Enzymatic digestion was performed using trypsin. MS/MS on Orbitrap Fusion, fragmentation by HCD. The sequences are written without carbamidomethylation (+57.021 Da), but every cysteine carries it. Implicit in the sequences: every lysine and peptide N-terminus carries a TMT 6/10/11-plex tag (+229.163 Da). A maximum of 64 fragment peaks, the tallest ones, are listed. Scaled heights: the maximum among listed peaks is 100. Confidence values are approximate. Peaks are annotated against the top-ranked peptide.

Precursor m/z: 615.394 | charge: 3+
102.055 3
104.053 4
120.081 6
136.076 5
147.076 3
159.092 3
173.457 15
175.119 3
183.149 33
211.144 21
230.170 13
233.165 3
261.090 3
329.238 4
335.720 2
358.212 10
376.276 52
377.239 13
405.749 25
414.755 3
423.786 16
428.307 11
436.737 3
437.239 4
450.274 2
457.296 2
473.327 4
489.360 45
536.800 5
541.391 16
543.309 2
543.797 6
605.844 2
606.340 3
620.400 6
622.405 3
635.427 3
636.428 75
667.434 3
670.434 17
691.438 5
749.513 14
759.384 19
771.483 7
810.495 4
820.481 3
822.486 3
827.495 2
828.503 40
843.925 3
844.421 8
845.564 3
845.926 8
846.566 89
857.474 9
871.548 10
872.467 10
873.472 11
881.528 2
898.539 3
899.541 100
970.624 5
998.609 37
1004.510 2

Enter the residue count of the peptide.
The peptide has 13 residues.

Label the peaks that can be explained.
102.055 immonium E
120.081 immonium F
183.149 internal PI-CO
211.144 internal PI
230.170 whole tag
329.238 b1
358.212 internal PIF
376.276 y1
423.786 y5++
428.307 b2
489.360 y2
541.391 b3
636.428 y3
670.434 b4
749.513 y4
771.483 b5
810.495 b6-H2O
828.503 b6
846.566 y5
871.548 a7
881.528 b7-H2O
899.541 b7
998.609 b8

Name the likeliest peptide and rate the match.
VVIETGAVPIFIK, 0.99

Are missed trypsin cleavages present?
Zero missed sites.

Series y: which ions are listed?
y1, y2, y3, y4 and y5.

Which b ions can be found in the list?
b1, b2, b3, b4, b5, b6, b7 and b8.

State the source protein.
Importin subunit alpha-6 (KPNA5, O15131), residues 165 to 177.